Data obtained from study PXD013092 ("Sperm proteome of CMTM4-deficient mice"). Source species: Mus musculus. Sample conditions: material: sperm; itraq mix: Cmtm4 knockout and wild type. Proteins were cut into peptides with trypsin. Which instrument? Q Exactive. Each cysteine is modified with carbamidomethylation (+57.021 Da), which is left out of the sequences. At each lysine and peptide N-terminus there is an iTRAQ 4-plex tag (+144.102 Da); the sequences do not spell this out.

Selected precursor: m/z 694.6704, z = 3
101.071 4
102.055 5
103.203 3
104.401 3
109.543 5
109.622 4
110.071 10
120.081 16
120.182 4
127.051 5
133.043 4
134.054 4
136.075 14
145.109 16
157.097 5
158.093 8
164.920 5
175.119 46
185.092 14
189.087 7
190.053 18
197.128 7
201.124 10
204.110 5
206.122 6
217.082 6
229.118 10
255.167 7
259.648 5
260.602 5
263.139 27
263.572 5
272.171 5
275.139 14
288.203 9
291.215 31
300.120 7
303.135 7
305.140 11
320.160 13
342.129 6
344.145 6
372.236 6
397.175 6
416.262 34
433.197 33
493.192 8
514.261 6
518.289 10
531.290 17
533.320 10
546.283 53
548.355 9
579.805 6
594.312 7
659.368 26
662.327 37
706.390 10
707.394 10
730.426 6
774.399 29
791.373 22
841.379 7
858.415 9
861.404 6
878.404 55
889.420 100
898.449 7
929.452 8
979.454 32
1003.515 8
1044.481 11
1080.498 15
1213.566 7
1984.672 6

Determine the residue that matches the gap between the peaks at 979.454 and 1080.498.
Gap: 101.044 | Match: threonine (T) | Residue mass: 101.048

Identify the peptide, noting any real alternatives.
CQLLDDLTTSEMDQLR (confidence 99%)

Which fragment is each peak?
175.119 (y1), 288.203 (y2), 416.262 (y3), 531.290 (y4), 662.327 (y5), 791.373 (y6), 878.404 (y7), 979.454 (y8), 1080.498 (y9), 305.140 (b1), 433.197 (b2), 546.283 (b3), 659.368 (b4), 774.399 (b5), 889.420 (b6), 158.093 (y1-NH3), 514.261 (y4-NH3), 518.289 (a3), 189.087 (int(TS)), 201.124 (int(LD-CO)), 217.082 (int(SE)), 229.118 (int(LD)), 344.145 (int(LDD)), 101.071 (imm(Q)), 102.055 (imm(E)), 133.043 (imm(C(cam))), 145.109 (tag ion)

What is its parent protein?
Ubiquitin carboxyl-terminal hydrolase 24 (Usp24, B1AY13), residues 1513 to 1528.